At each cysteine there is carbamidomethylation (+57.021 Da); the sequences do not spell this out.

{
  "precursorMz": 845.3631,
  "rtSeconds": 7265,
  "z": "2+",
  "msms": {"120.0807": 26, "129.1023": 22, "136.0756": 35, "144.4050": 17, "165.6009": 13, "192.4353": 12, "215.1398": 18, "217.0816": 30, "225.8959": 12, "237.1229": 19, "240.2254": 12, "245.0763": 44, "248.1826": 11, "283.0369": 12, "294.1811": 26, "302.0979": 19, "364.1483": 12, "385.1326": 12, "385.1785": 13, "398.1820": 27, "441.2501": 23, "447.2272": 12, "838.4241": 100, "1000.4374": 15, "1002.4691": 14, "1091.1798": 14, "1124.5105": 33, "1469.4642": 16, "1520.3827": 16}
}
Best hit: DEGTYNGDPNWFFK
Assignment confidence: 0.90
Mods: none; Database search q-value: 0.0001
Peak labels: 120.0807 = imm. F, 129.1023 = y1-18, 136.0756 = imm. Y, 217.0816 = a2, 245.0763 = b2, 294.1811 = y2, 302.0979 = b3, 385.1326 = b4-18, 398.1820 = internal-PNW, 441.2501 = y3, 838.4241 = y6, 1124.5105 = y9

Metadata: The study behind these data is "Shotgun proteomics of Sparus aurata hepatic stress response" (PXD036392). Sample source (organism): Sparus aurata. Sample conditions: material: liver; trial: overcrowding; time: 54 days. Proteolytic enzyme: trypsin. Data acquired on Q Exactive.